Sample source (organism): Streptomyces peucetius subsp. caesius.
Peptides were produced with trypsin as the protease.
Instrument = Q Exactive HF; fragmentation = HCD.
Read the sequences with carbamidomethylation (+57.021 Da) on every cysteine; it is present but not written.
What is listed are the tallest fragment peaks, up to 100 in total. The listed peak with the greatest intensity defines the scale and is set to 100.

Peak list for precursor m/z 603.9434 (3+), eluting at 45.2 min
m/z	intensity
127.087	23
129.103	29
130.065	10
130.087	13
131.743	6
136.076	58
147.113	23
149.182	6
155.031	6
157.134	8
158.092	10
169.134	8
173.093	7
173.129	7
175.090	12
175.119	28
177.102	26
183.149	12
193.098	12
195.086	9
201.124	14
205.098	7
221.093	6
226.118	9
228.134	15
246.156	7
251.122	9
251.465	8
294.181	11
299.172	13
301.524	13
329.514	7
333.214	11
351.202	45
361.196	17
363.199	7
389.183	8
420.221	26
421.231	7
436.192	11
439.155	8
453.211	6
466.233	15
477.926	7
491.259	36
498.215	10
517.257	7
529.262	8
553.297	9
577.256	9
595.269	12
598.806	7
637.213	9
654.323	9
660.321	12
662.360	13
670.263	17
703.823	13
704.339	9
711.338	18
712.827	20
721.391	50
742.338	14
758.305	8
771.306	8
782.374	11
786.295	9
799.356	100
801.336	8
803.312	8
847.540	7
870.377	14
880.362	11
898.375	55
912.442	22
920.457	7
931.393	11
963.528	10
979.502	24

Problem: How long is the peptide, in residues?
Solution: Peptide length = 17 residues.

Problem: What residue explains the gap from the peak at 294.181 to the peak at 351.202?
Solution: It works out to 57.021, which fits glycine (G) (residue mass 57.021).

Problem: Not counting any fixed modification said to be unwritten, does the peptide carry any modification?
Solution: No.

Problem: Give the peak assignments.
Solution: 147.113 = y1 +K, 294.181 = y2 +F, 351.202 = y3 +G, 466.233 = y4 +D, 595.269 = y5 +E, 742.338 = y6 +F, 799.356 = y7 +G, 912.442 = y8 +I, 498.215 = b5, 670.263 = b7 +GD, 898.375 = b9 +EV, 129.103 = y1-H2O, 130.087 = y1-NH3, 577.256 = y5-H2O, 880.362 = b9-H2O, 175.090 = a2, 870.377 = a9, 439.155 = int. HGDE

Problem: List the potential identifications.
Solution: AMTGHGDEVIGFEDGFK
Estimated probability: 99%

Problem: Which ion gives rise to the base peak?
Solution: At m/z 799.356 the ion is y7, which denotes the last 7 residues (GFEDGFK), charge 1+.